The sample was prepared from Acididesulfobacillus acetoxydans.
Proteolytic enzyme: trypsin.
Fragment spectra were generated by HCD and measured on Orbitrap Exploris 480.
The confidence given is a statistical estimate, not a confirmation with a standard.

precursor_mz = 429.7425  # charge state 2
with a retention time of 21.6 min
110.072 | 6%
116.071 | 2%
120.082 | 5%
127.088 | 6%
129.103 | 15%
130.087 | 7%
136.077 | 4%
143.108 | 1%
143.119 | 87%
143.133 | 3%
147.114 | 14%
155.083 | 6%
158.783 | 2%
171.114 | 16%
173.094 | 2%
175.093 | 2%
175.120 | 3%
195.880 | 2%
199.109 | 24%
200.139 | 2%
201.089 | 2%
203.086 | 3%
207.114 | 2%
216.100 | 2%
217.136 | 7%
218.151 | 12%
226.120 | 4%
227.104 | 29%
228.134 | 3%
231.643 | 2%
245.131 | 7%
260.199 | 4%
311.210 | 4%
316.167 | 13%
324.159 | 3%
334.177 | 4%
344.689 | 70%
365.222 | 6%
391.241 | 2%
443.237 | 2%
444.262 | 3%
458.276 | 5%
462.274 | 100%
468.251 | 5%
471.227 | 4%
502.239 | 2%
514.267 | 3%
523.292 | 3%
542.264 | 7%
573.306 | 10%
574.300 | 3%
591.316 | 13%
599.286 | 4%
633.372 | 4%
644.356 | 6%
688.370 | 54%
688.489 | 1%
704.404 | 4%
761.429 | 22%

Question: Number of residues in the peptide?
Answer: Residue count: 8.

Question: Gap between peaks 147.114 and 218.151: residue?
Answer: A residue mass of 71.037, that of alanine (A), matches the observed gap of 71.037.

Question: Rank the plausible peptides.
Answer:
1. GLPEPFAK, probability 99%

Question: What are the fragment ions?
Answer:
147.114  y1
218.151  y2
365.222  y3
462.274  y4
231.643  y4++
591.316  y5
688.370  y6
344.689  y6++
171.114  b2
129.103  y1-H2O
130.087  y1-NH3
200.139  y2-H2O
444.262  y4-H2O
573.306  y5-H2O
143.119  a2
199.109  int PE-CO
217.136  int PF-CO
227.104  int PE
245.131  int PF
316.167  int PFA
324.159  int PEP
471.227  int PEPF
542.264  int PEPFA
120.082  immonium F

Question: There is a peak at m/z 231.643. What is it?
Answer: The peak at m/z 231.643 belongs to y4++, i.e. the last 4 residues (PFAK), charge 2+.

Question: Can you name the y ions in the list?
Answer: y1, y2, y3, y4, y5 and y6.